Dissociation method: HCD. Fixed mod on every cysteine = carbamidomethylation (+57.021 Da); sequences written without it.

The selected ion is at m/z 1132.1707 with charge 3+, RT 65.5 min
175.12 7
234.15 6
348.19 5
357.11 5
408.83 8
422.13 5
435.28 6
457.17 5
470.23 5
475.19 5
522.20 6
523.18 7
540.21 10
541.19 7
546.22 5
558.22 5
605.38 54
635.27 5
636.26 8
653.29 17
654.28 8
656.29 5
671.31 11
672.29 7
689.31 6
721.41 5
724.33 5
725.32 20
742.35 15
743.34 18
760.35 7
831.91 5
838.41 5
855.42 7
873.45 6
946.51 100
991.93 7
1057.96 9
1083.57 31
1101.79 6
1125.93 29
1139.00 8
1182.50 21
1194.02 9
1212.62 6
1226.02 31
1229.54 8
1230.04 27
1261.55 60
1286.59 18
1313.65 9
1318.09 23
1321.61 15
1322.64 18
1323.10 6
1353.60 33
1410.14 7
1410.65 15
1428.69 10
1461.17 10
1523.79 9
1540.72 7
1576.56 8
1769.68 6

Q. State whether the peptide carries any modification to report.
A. Yes. The peptide carries the following: oxidation on M17.

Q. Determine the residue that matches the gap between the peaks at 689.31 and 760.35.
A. The spacing of 71.04 matches alanine (A), whose residue mass is 71.04.

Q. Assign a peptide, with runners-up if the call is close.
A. {"SNDGTTLAIASSYMYEM[Oxidation]DDTEHPEDGIFIR": "highly likely", "SNDGTTLAIASSYM[Oxidation]YEMDDTEHPEDGIFIR": "less likely"}
The fragments leave the site open.

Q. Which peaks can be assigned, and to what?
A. 175.12: y1, 357.11: b4-NH3, 435.28: y3, 457.17: b5-H2O, 475.19: b5, 558.22: b6-H2O, 605.38: y5, 671.31: b7-H2O, 672.29: b7-NH3, 689.31: b7, 742.35: b8-H2O, 743.34: b8-NH3, 760.35: b8, 855.42: b9-H2O, 873.45: b9, 946.51: y8, 991.93: y16^2, 1083.57: y9, 1139.00: y18^2, 1182.50: y19^2, 1194.02: y20-CH4SO^2, 1212.62: y10, 1226.02: y20^2, 1229.54: y21-CH4SO^2, 1261.55: y21^2, 1313.65: y11, 1318.09: y22^2, 1353.60: y23^2, 1410.14: y24^2, 1410.65: y24^2 isotope, 1428.69: y12

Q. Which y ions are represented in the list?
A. y1, y3, y5, y8, y9, y10, y11, y12, y16, y18, y19, y20, y21, y22, y23 and y24.

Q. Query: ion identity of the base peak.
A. The signal at m/z 946.51 corresponds to y8, namely the last 8 residues (PEDGIFIR), charge 1+.

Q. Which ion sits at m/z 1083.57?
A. That's y9 at m/z 1083.57, in other words the last 9 residues (HPEDGIFIR), charge 1+.

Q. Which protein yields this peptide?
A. Mitotic checkpoint protein BUB3 (BUB3, O43684), residues 285 to 314.